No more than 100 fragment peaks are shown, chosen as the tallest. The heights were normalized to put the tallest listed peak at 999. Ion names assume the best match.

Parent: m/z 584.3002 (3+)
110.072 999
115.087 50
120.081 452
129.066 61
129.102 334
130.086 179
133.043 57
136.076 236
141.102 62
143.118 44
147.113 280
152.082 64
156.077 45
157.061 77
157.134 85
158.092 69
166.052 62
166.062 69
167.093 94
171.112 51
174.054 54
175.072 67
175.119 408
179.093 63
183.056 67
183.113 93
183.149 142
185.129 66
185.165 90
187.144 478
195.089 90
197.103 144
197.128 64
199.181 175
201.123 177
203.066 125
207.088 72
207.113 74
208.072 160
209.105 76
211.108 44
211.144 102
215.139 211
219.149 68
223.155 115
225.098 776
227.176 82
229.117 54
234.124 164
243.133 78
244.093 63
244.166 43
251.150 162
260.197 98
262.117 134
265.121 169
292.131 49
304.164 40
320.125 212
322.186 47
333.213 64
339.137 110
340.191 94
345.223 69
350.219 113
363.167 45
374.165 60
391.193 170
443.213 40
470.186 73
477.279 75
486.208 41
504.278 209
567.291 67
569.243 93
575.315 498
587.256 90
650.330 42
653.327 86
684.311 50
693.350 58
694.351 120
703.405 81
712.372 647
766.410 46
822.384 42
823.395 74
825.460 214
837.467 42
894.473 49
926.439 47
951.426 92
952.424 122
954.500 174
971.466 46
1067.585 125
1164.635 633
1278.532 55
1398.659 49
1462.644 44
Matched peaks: y1 +R (175.119), y2 +E (304.164), y3 +S (391.193), y4 +I (504.278), y5 +A (575.315), y6 +H (712.372), y7 +L (825.460), y8 +E (954.500), y9 +L (1067.585), y10 +P (1164.635), b2 +SH (225.098), b3 +N (339.137), b4 +F (486.208), b5 +T (587.256), b6 +P (684.311), b8 +LE (926.439), y1-NH3 (158.092), y3-NH3 (374.165), b2-H2O (207.088), b5-H2O (569.243), a2 (197.103), int. AI-CO (157.134), int. IS-H2O (183.113), int. PL-CO (183.149), int. AI (185.129), int. IS (201.123), int. HA (209.105), int. PL (211.144), int. LE-CO (215.139), int. LH-CO (223.155), int. NF-CO (234.124), int. LE (243.133), int. LH (251.150), int. NF (262.117), int. LHA (322.186), int. NFT (363.167), Imm-H (110.072), Imm-F (120.081)
Proposed peptides:
  SHNFTPLELHAISER - very high, 99%
Mods: none
Molecular formula: C77H119N23O24
Calculated monoisotopic mass: 1749.8798 Da
Precursor error: -0.6 ppm
Matched intensity: 57%
Cleavages seen: 13 of 14
Stretches of unproven order: S1-H2

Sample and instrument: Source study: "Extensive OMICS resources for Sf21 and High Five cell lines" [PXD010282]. Organisms in this study: Spodoptera frugiperda and Trichoplusia ni. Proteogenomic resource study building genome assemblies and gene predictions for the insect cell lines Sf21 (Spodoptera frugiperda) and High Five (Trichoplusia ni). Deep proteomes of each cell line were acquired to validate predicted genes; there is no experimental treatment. Conditions of this sample: strain: Sf21; material: cells; extract: tryptic peptides, high pH reversed-phase prefractionated; method: MaxQuant Andromeda peak list, HCD FTMS. Protease: trypsin. Charge deconvolution was applied to those fragments whose charge was readable.